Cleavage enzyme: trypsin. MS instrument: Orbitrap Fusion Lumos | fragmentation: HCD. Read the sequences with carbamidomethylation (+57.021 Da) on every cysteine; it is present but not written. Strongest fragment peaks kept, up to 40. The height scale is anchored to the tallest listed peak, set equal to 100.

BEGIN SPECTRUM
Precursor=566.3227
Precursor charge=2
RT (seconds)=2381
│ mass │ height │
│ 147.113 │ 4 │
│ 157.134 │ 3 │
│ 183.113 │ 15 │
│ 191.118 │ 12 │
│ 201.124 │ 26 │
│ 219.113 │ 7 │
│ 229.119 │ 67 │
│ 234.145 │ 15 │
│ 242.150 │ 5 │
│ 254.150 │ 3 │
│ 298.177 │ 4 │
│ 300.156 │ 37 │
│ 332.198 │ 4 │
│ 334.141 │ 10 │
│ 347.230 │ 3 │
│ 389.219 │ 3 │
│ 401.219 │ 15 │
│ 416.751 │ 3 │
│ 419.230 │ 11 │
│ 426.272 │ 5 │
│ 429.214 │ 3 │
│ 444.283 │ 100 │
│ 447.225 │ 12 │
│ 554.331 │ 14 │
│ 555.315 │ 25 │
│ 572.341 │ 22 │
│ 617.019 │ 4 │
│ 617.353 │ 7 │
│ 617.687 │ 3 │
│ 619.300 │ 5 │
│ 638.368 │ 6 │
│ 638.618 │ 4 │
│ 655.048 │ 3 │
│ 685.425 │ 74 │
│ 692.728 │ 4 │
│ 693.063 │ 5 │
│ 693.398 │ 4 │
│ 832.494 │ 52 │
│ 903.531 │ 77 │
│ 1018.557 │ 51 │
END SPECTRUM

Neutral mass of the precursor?
By the relation M = (m/z − 1.00728) × 2, M is 1130.631 Da.

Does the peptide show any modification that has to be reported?
No, none.

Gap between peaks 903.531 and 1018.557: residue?
For a gap of 115.026, the match is aspartate (D), with residue mass 115.027.

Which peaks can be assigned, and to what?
[(147.113, "y1"), (234.145, "y2"), (347.230, "y3"), (444.283, "y4"), (572.341, "y5"), (685.425, "y6"), (832.494, "y7"), (416.751, "y7^2+"), (903.531, "y8"), (1018.557, "y9"), (229.119, "b2"), (300.156, "b3"), (447.225, "b4"), (426.272, "y4-18"), (554.331, "y5-18"), (555.315, "y5-17"), (429.214, "b4-18"), (201.124, "a2"), (419.230, "a4"), (191.118, "internal AF-28"), (219.113, "internal AF"), (242.150, "internal LQ"), (298.177, "internal PLS"), (332.198, "internal AFL"), (334.141, "internal DAF"), (389.219, "internal FLQ")]

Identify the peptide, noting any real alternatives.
{"LDAFLQPLSK": "confident"}

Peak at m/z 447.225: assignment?
That peak, m/z 447.225, is b4: the first 4 residues (LDAF), charge 1+.

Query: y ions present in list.
y1, y2, y3, y4, y5, y6, y7, y8 and y9.

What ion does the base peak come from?
mz=444.283; ion=y4; description=the last 4 residues (PLSK), charge 1+

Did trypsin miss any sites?
Missed cleavages: none.